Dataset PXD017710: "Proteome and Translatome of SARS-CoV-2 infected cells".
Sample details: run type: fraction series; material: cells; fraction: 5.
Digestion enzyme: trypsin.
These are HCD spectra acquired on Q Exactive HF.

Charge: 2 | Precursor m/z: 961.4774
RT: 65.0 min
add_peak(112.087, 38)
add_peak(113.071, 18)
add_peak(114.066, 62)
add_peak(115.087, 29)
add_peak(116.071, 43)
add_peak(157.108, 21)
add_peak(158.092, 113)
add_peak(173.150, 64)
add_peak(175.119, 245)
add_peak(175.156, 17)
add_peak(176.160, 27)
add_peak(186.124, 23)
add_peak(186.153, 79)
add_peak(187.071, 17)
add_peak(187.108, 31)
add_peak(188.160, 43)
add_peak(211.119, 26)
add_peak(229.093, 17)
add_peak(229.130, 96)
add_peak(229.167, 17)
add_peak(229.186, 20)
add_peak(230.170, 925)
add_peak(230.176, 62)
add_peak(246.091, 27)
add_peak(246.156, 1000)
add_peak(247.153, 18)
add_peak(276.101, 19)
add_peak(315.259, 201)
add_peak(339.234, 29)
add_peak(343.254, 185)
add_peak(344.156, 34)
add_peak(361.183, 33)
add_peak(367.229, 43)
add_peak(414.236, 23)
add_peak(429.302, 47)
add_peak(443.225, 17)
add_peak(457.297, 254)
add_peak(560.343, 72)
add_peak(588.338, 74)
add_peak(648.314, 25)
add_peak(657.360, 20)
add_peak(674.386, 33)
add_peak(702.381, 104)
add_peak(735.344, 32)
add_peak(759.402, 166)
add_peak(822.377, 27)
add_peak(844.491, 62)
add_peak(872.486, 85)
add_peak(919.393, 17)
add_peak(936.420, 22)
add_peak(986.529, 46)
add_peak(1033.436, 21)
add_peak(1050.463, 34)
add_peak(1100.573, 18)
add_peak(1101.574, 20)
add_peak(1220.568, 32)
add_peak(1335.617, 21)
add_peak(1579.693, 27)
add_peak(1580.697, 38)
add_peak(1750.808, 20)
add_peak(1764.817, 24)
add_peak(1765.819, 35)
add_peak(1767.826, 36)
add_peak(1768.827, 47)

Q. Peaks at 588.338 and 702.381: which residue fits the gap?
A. The separation is 114.043, consistent with asparagine (N) at residue mass 114.043.

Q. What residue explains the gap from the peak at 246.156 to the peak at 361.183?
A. Measured gap 115.027 versus residue mass 115.027: a match to aspartate (D).

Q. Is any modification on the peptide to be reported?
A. Yes - a TMT 6/10/11-plex tag on the N-terminus.

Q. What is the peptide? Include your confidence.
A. (+229.16)-INMNGINNSSGMVDAR 0.99

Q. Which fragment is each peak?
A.
246.156  y2
230.170  cleaved tag
457.297  b2
175.119  y1
315.259  a1
343.254  b1
759.402  b5
158.092  y1-NH3
702.381  b4
229.130  y2-NH3
872.486  b6
588.338  b3
560.343  a3
844.491  a6
429.302  a2
986.529  b7
112.087  immonium R-NH3
1580.697  y15 iso1
344.156  y3-NH3
1050.463  y10
361.183  y3
674.386  a4
735.344  y7
1220.568  y12
246.091  NM internal
1579.693  y15
822.377  y8
648.314  y6
936.420  y9
1033.436  y10-NH3
157.108  y1-H2O
1101.574  b8 iso1
276.101  SGM internal
1100.573  b8
229.093  NN internal
443.225  y4-NH3
919.393  y9-NH3
187.071  DA internal